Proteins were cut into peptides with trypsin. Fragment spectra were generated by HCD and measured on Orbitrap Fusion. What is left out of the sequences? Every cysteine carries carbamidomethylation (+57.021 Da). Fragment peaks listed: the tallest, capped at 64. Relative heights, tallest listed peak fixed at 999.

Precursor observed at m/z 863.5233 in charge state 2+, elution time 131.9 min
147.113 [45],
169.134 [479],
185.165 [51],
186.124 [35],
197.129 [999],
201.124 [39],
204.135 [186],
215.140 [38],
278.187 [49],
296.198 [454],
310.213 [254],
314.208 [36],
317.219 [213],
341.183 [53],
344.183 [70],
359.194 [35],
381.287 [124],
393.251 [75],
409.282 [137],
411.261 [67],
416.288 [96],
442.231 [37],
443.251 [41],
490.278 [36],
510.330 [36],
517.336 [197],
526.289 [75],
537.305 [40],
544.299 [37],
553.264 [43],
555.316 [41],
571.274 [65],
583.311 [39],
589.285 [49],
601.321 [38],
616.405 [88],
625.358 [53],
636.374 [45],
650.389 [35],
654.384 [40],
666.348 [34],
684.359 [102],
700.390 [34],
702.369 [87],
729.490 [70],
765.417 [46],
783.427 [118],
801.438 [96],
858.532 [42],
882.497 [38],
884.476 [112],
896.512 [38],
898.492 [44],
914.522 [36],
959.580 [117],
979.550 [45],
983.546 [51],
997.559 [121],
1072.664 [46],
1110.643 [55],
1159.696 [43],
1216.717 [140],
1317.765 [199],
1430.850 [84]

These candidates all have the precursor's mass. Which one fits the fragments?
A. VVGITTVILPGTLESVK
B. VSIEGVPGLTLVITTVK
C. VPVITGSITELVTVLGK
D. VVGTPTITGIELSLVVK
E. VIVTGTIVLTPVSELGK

Answer: C
b and y ions matched: 1 for A, 1 for B, 21 for C, 2 for D and 3 for E.

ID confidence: 0.99
Identified fragments: y1 = 147.113, a2 = 169.134, y2-H2O = 186.124, b2 = 197.129, int(SI) = 201.124, y2 = 204.135, int(IT) = 215.140, b3-H2O = 278.187, b3 = 296.198, int(PVI) = 310.213, int(VIT) = 314.208, y3 = 317.219, int(ITE) = 344.183, int(ITGS) = 359.194, a4 = 381.287, b4 = 409.282, int(PVIT) = 411.261, y4 = 416.288, int(TELV) = 443.251, b5 = 510.330, y5 = 517.336, int(PVITGS) = 555.316, y6 = 616.405, b7-H2O = 636.374, b7 = 654.384, y7 = 729.490, y8 = 858.532, y9 = 959.580, b10-H2O = 979.550, b10 = 997.559, y10 = 1072.664, b11 = 1110.643, y11 = 1159.696, y12 = 1216.717, y13 = 1317.765, y14 = 1430.850